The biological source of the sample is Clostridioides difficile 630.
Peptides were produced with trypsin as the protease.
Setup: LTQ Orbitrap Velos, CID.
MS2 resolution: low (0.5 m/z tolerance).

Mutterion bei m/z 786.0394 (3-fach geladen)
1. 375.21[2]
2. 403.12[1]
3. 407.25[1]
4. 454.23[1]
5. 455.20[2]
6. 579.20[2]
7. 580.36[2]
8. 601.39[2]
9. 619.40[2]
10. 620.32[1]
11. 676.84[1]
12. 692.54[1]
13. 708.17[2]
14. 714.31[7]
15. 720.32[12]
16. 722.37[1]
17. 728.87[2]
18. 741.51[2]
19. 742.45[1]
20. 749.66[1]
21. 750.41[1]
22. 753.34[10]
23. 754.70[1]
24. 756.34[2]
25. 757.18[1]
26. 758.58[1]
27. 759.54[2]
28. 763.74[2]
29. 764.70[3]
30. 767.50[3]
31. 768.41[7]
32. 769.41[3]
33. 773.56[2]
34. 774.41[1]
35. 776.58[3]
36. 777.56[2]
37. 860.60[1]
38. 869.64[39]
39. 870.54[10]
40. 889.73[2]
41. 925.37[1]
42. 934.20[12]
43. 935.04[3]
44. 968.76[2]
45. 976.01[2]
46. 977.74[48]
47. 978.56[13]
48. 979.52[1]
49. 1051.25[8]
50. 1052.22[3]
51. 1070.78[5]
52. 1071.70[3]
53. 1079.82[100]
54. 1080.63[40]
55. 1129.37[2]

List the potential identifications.
VVGFSEPNSSSASKGETLGDTMR [almost certain]

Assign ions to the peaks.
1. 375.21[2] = a4
2. 403.12[1] = unknown
3. 407.25[1] = unknown
4. 454.23[1] = unknown
5. 455.20[2] = unknown
6. 579.20[2] = unknown
7. 580.36[2] = unknown
8. 601.39[2] = b6-H2O
9. 619.40[2] = b6
10. 620.32[1] = unknown
11. 676.84[1] = unknown
12. 692.54[1] = unknown
13. 708.17[2] = unknown
14. 714.31[7] = unknown
15. 720.32[12] = y14^2 or y21^3
16. 722.37[1] = unknown
17. 728.87[2] = unknown
18. 741.51[2] = unknown
19. 742.45[1] = unknown
20. 749.66[1] = unknown
21. 750.41[1] = unknown
22. 753.34[10] = y22^3
23. 754.70[1] = unknown
24. 756.34[2] = unknown
25. 757.18[1] = unknown
26. 758.58[1] = unknown
27. 759.54[2] = unknown
28. 763.74[2] = unknown
29. 764.70[3] = unknown
30. 767.50[3] = unknown
31. 768.41[7] = unknown
32. 769.41[3] = unknown
33. 773.56[2] = b16-H2O^2
34. 774.41[1] = unknown
35. 776.58[3] = unknown
36. 777.56[2] = unknown
37. 860.60[1] = unknown
38. 869.64[39] = y17^2
39. 870.54[10] = unknown
40. 889.73[2] = unknown
41. 925.37[1] = unknown
42. 934.20[12] = y18^2
43. 935.04[3] = unknown
44. 968.76[2] = unknown
45. 976.01[2] = unknown
46. 977.74[48] = y19^2
47. 978.56[13] = unknown
48. 979.52[1] = unknown
49. 1051.25[8] = y20^2
50. 1052.22[3] = unknown
51. 1070.78[5] = unknown
52. 1071.70[3] = unknown
53. 1079.82[100] = y21^2
54. 1080.63[40] = unknown
55. 1129.37[2] = unknown

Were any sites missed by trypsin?
The chain stayed uncut after K14, which makes 1.